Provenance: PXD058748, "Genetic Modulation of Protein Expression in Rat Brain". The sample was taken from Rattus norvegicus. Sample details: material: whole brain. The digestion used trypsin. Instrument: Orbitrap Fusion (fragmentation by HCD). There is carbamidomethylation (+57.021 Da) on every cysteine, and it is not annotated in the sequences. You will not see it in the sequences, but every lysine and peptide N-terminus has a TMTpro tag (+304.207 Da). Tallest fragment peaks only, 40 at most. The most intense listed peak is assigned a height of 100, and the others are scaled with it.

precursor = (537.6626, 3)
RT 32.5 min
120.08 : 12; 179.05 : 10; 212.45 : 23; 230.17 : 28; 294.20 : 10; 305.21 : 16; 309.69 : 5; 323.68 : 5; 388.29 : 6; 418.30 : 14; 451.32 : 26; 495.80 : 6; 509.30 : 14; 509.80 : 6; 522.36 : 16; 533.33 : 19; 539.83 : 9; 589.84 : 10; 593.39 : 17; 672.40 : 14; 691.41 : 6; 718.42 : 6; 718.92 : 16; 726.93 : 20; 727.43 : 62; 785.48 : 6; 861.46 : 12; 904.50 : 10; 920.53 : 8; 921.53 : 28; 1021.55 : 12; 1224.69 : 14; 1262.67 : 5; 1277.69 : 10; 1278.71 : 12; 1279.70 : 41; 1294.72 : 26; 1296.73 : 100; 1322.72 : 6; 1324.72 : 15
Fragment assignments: 451.32: y1 +K, 522.36: y2 +A, 593.39: y3 +A, 539.83: y7++, 418.30: b1 +L, 533.33: b2 +D, 509.80: b6++, 672.40: b3-NH3, 785.48: b4-NH3, 305.21: intact tag
Interpretation: LDRLSEAAK
Chance of being right: 99%
PTMs: only the fixed ones; Molecular formula: C58[13C]14H125N15[15N]4O21; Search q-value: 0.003; Source protein: Neurofilament heavy polypeptide (Nefh, P16884); Taxon: Rattus norvegicus; Observed mass: 1609.966 Da